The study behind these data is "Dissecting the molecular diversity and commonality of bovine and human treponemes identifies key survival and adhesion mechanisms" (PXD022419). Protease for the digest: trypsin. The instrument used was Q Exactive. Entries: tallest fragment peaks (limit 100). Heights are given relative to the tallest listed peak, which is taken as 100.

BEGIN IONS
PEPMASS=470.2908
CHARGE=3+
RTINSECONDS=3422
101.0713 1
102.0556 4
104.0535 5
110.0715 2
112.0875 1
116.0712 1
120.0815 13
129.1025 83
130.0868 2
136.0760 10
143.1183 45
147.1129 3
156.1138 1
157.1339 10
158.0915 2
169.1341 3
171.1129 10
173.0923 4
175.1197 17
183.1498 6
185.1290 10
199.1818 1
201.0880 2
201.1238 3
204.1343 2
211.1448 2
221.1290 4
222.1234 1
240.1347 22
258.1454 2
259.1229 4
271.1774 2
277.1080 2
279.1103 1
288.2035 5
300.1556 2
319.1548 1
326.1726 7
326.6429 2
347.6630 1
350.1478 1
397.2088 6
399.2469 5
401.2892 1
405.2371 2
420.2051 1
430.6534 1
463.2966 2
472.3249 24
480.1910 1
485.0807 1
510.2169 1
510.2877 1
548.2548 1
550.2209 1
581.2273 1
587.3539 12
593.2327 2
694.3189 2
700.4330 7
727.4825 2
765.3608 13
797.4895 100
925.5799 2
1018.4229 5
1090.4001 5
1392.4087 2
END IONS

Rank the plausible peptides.
GLIAEKPLDALLR (confidence 0.99)

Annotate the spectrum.
102.06,immonium E
112.09,immonium R-17
143.12,a2
157.13,int(IA-28)
158.09,y1-17
171.11,b2
173.09,int(AE-28)
175.12,y1
183.15,int(PL-28)
185.13,int(IA)
201.09,int(AE)
211.14,int(PL)
240.13,int(EK-18)
258.15,int(EK)
271.18,y2-17
288.20,y2
300.16,int(LDA)
326.17,int(PLD)
397.21,int(PLDA)
399.25,y7^2+
401.29,y3
463.30,y8^2+
472.32,y4
587.35,y5
700.43,y6
797.49,y7
925.58,y8

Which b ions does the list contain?
b2.

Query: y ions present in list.
y1, y2, y3, y4, y5, y6, y7 and y8.

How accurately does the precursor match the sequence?
By calculation the m/z is 470.2889, which means an error of +4.0 ppm.

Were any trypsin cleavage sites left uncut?
Count: 0.